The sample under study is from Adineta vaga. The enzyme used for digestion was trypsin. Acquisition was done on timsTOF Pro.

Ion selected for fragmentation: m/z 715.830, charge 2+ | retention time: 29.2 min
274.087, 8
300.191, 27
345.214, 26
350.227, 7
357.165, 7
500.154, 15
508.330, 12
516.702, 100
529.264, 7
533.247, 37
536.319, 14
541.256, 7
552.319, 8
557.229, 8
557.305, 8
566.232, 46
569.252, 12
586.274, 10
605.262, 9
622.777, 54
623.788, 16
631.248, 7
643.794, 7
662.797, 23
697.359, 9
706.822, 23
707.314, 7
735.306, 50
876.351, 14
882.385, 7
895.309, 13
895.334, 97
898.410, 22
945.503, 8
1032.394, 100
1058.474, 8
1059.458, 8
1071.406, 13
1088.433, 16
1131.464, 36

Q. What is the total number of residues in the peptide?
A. The peptide has 12 residues.

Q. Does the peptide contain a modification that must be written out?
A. Yes, it is modified: carbamidomethylation on C6.

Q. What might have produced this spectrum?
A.
1. SVLVHC[Carbamidomethyl]SDGWDR - firm

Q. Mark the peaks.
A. b(3) = 300.191 | int HC[Carbamidomethyl]SD = 500.154 | y(8)++ = 516.702 | y(4) = 533.247 | b(5) = 536.319 | y(9)-H2O++ = 557.229 | y(9)++ = 566.232 | y(10)++ = 622.777 | y(5)-NH3 = 631.248 | prec-H2O++ = 706.822 | prec-NH3++ = 707.314 | y(6) = 735.306 | y(7) = 895.334 | b(8) = 898.410 | y(8) = 1032.394 | y(9) = 1131.464

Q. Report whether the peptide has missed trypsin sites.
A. Missed sites: 0.

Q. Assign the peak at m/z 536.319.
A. m/z 536.319 is assigned as b(5), that is, the first 5 residues (SVLVH), charge 1+.

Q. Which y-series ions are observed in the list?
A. y4, y6, y7, y8, y9 and y10.

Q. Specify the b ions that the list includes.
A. b3, b5 and b8.